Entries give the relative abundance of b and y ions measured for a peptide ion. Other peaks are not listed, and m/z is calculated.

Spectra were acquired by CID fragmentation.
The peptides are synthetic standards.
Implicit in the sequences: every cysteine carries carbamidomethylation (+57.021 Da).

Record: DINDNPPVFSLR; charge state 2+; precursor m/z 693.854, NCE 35
229.1183 3 b2
288.2030 2 y2
343.1612 5 b3
375.2350 16 y3
408.2423 5 y7^2+
458.1881 9 b4
465.2638 1 y8^2+
522.3035 24 y4
572.2311 46 b5
579.7988 34 y10^2+
636.3408 2 y11^2+
669.2839 5 b6
718.4246 9 y6
815.4774 100 y7
865.4050 9 b8
929.5203 17 y8
1012.4734 7 b9
1044.5472 6 y9
1099.5055 2 b10
1158.5902 2 y10
1212.5895 2 b11

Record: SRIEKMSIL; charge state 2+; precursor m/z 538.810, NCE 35
244.1404 12 b2
245.1860 12 y2
307.6847 5 b5^2+
332.2180 5 y3
357.2245 11 b3
373.2049 14 b6^2+
417.2437 25 y7^2+
463.2585 5 y4
473.2629 100 b8^2+
486.2671 88 b4
495.2943 11 y8^2+
591.3535 9 y5
614.3621 46 b5
720.3961 4 y6
745.4025 38 b6
832.4346 25 b7
833.4801 14 y7
945.5186 5 b8

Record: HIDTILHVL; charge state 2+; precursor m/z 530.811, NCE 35
231.1703 3 y2
251.1503 9 b2
348.2262 1 y6^2+
366.1772 2 b3
368.2292 5 y3
415.7296 100 b7^2+
465.2638 69 b8^2+
481.3133 3 y4
580.3090 4 b5
693.3930 20 b6
695.4450 2 y6
810.4720 15 y7
830.4519 7 b7
923.5560 3 y8

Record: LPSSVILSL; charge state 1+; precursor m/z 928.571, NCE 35
298.1761 2 b3
385.2082 3 b4
484.2766 39 b5
544.3705 1 y5
597.3607 100 b6
631.4025 2 y6
710.4447 77 b7
797.4767 36 b8
815.4873 9 y8

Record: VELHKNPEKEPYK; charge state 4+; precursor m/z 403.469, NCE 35
147.1128 4 y1
204.1181 3 y3^2+
229.1183 11 b2
240.1343 1 b4^2+
297.4921 5 y7^3+
304.1818 2 b5^2+
310.1761 2 y2
332.6869 1 y5^2+
335.5064 1 y8^3+
342.2024 1 b3
359.2014 2 b9^3+
361.2032 5 b6^2+
378.2047 8 y9^3+
397.2082 4 y6^2+
407.2289 2 y3
423.8911 17 y10^3+
445.7346 9 y7^2+
461.5858 100 y11^3+
474.2509 3 b8^2+
479.2613 8 b4
488.9209 5 b12^3+
502.7560 5 y8^2+
504.5999 45 y12^3+
536.2715 3 y4
538.2984 7 b9^2+
566.8035 8 y9^2+
602.8196 2 b10^2+
635.3329 4 y10^2+
664.3665 2 y5

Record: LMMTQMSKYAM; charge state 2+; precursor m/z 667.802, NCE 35
221.0954 8 y2
245.1318 7 b2
365.6667 1 y6^2+
376.1723 3 b3
384.1588 8 y3
476.2267 11 b8^2+
477.2200 4 b4
480.2199 1 y8^2+
512.2537 11 y4
545.7401 7 y9^2+
557.7583 79 b9^2+
593.2769 100 b10^2+
599.2858 14 y5
605.2786 11 b5
611.2604 5 y10^2+
730.3262 13 y6
736.3190 11 b6
823.3511 6 b7
858.3848 6 y7
951.4460 31 b8
959.4325 9 y8
1090.4730 8 y9
1114.5094 37 b9
1185.5465 41 b10

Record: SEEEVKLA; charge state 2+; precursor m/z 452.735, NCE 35
203.1390 20 y2
217.0819 53 b2
331.2340 29 y3
344.6974 7 y6^2+
346.1245 12 b3
351.6689 5 b6^2+
408.2109 22 b7^2+
409.2187 4 y7^2+
430.3024 28 y4
475.1671 10 b4
559.3450 24 y5
574.2355 33 b5
688.3876 100 y6
702.3304 29 b6
815.4146 24 b7

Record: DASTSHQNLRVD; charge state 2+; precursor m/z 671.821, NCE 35
233.1132 1 y2
274.1034 2 b3
375.1510 6 b4
389.2143 21 y3
441.2330 22 y7^2+
477.7174 1 b9^2+
484.7491 20 y8^2+
502.2984 13 y4
535.2729 15 y9^2+
555.7679 100 b10^2+
578.7889 56 y10^2+
599.2420 13 b6
605.3022 58 b11^2+
614.3074 59 y11^2+
616.3413 37 y5
727.3005 31 b7
744.3999 41 y6
841.3435 9 b8
881.4588 40 y7
954.4276 18 b9
968.4908 28 y8
1069.5385 6 y9
1156.5706 4 y10

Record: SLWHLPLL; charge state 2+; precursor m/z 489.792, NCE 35
201.1234 12 b2
245.1860 20 y2
319.1765 2 b5^2+
342.2387 25 y3
367.7029 35 b6^2+
387.2027 3 b3
389.7342 8 y6^2+
424.2449 100 b7^2+
446.2762 24 y7^2+
455.3228 8 y4
524.2616 4 b4
592.3817 4 y5
637.3456 23 b5
734.3984 18 b6
778.4610 49 y6
847.4825 92 b7

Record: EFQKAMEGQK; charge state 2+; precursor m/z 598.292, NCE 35
332.1928 44 y3
460.2369 22 y8^2+
461.2354 33 y4
533.2719 56 b4
592.2759 44 y5
663.3130 100 y6
791.4080 67 y7
864.3920 22 b7
919.4666 22 y8
1049.4720 22 b9

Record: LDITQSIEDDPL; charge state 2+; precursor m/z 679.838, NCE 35
229.1547 8 y2
342.2024 12 b3
344.1816 4 y3
443.2500 8 b4
459.2086 4 y4
571.3086 17 b5
588.2512 46 y5
658.3406 100 b6
771.4247 25 b7
788.3672 17 y7
916.4258 4 y8
1015.4942 4 b9
1130.5576 8 y10
1227.5740 4 b11